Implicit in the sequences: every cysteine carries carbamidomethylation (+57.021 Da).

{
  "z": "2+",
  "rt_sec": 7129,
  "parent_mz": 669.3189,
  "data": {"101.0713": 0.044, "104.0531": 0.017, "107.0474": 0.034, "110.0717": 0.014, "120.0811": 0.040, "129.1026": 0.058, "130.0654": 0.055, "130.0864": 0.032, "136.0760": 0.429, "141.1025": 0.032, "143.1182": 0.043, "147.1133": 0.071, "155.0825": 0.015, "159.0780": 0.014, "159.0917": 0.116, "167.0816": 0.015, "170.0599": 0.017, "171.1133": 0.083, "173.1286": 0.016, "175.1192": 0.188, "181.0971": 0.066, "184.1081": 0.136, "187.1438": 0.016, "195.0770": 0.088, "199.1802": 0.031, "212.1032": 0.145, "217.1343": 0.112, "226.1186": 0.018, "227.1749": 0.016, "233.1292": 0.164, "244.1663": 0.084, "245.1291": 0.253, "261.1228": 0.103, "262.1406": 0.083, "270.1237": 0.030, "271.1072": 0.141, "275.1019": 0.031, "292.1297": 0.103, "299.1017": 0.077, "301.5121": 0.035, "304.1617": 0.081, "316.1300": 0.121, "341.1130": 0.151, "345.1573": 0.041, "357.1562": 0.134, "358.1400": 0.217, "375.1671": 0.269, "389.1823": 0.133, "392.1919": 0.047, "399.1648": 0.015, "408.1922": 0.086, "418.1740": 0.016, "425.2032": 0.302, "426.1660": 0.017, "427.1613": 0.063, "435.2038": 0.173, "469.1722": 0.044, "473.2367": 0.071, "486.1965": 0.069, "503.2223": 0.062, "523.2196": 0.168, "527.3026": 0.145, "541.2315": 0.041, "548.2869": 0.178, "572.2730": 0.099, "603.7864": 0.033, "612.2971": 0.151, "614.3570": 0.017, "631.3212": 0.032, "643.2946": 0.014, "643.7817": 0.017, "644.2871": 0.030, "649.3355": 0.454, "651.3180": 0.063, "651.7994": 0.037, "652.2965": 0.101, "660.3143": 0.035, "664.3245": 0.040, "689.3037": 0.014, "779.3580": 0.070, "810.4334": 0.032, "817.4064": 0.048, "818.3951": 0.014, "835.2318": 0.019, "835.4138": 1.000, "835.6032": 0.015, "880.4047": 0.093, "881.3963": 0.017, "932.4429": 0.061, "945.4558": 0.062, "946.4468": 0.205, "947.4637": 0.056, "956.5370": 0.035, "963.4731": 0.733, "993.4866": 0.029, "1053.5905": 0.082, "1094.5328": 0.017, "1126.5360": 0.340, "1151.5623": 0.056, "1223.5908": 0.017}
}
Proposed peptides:
#1 NPYQWTLMER (99%)
Mass error: -0.1 ppm; Intensity explained: 62%; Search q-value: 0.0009; Protein: NADH dehydrogenase [ubiquinone] 1 alpha subcomplex subunit 1 (NDUFA1, A0A8V0YHM9); Location: 174-183; Stretches of unproven order: none
Ions assigned:
- imm Q, 101.07
- imm M, 104.05
- imm Y, 136.08
- imm W, 159.09
- y_1, 175.12
- a_2, 184.11
- b_2-NH3, 195.08
- b_2, 212.10
- PY-CO internal, 233.13
- PY internal, 261.12
- YQ internal, 292.13
- y_2, 304.16
- b_3-H2O, 357.16
- b_3-NH3, 358.14
- b_3, 375.17
- PYQ internal, 389.18
- y_3-NH3, 418.17
- y_3, 435.20
- y_7-H2O^2, 473.24
- b_4-NH3, 486.20
- b_4, 503.22
- y_4, 548.29
- y_9-NH3^2, 603.79
- y_9^2, 612.30
- y_5-H2O, 631.32
- y_5, 649.34
- p-H2O^2, 660.31
- b_5, 689.30
- y_6-H2O, 817.41
- y_6-NH3, 818.40
- y_6, 835.41
- y_7-H2O, 945.46
- y_7-NH3, 946.45
- y_7, 963.47
- y_8, 1126.54
- y_9, 1223.59

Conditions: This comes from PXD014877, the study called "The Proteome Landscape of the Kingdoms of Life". Experimental condition: organism: Gallus gallus; fraction: high-pH fraction 7. Proteins were proteolysed with trypsin. Peptides were fragmented with HCD and the spectra were recorded on Q Exactive.